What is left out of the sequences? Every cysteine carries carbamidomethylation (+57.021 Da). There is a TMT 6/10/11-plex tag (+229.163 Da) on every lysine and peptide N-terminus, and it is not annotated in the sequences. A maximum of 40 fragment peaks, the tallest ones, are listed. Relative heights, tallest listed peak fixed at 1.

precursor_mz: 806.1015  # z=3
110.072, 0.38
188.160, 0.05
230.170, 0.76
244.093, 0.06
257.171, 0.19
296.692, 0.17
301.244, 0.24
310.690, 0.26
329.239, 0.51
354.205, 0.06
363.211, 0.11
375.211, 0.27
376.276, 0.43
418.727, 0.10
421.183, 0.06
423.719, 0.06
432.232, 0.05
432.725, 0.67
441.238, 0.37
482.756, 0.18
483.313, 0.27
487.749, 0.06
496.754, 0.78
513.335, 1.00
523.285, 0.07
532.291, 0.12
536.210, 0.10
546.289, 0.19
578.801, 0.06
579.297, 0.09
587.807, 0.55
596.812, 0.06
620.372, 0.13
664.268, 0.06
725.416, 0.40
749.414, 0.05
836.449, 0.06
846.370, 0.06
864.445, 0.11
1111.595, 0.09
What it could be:
- VPGHEDQVTISGLEPDHK, firm
Modified residues: only the fixed ones; Elemental formula: C100[13C]8H172N26[15N]2O34; Theoretical neutral mass: 2415.2800 Da; Precursor mass error: +1.1 ppm; Explained intensity: 87%; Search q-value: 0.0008; Neutral mass: 2415.283 Da; Residues whose order the peaks leave open: P2-G3, S11-E14, P15-D16
Labelled peaks:
110.072, 0.38 H immonium
188.160, 0.05 ?
230.170, 0.76 whole tag
244.093, 0.06 internal DQ
257.171, 0.19 y2++
296.692, 0.17 ?
301.244, 0.24 a1
310.690, 0.26 b4++
329.239, 0.51 b1
354.205, 0.06 y4-H2O++
363.211, 0.11 y4++
375.211, 0.27 b5++
376.276, 0.43 y1
418.727, 0.10 y5-H2O++
421.183, 0.06 internal PGHE
423.719, 0.06 b6-H2O++
432.232, 0.05 ?
432.725, 0.67 b6++
441.238, 0.37 ?
482.756, 0.18 ?
483.313, 0.27 b3
487.749, 0.06 b7-H2O++
496.754, 0.78 b7++
513.335, 1.00 y2
523.285, 0.07 ?
532.291, 0.12 ?
536.210, 0.10 internal PGHED
546.289, 0.19 b8++
578.801, 0.06 ?
579.297, 0.09 ?
587.807, 0.55 b9-H2O++
596.812, 0.06 b9++
620.372, 0.13 b4
664.268, 0.06 internal PGHEDQ
725.416, 0.40 y4
749.414, 0.05 b5
836.449, 0.06 y5-H2O
846.370, 0.06 ?
864.445, 0.11 b6
1111.595, 0.09 y8

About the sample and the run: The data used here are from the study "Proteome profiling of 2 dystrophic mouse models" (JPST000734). In terms of species, the sample is from Mus musculus. Conditions of this sample: strain: C57BL/6 background; material: tibialis anterior muscle; health: mixed: healthy and Duchenne muscular dystrophy models; time: 16 weeks of age; multiplexed genotypes: wild type, mdx, mdx52 (3 mice each); fraction: IEF fraction 61. Digestion of the proteins employed trypsin. Which instrument and fragmentation? Q Exactive and HCD.